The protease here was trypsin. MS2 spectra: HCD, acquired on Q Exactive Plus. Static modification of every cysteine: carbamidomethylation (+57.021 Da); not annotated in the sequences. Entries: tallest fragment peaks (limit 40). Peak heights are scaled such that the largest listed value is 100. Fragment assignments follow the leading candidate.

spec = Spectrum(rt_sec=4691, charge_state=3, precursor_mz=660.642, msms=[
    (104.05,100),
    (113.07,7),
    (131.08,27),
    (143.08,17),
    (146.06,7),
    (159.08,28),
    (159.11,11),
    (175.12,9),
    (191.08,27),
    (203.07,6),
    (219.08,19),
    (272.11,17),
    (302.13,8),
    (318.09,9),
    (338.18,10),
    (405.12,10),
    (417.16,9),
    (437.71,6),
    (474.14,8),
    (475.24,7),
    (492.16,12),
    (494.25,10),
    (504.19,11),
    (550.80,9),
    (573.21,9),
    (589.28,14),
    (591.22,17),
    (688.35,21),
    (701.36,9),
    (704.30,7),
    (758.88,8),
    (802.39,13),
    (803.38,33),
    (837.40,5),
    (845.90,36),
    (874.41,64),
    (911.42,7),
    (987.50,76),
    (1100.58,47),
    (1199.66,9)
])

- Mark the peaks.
  175.12 [y1], 338.18 [y2], 475.24 [y3], 589.28 [y4], 688.35 [y5], 803.38 [y6], 874.41 [y7], 437.71 [y7^2], 987.50 [y8], 494.25 [y8^2], 1100.58 [y9], 550.80 [y9^2], 1199.66 [y10], 701.36 [y12^2], 758.88 [y13^2], 802.39 [y14^2], 845.90 [y15^2], 911.42 [y16^2], 159.08 [b2], 837.40 [y15-17^2], 272.11 [b3-18], 131.08 [a2], 191.08 [int. SM-28], 203.07 [int. SD], 219.08 [int. SM], 302.13 [int. SDV], 318.09 [int. DSD], 405.12 [int. SDSD], 417.16 [int. DSDV], 104.05 [immonium M]

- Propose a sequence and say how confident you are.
  ASMSSDSDVILADVNHYR - 0.99

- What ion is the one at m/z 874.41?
  At m/z 874.41 the ion is y7, which denotes the last 7 residues (ADVNHYR), charge 1+.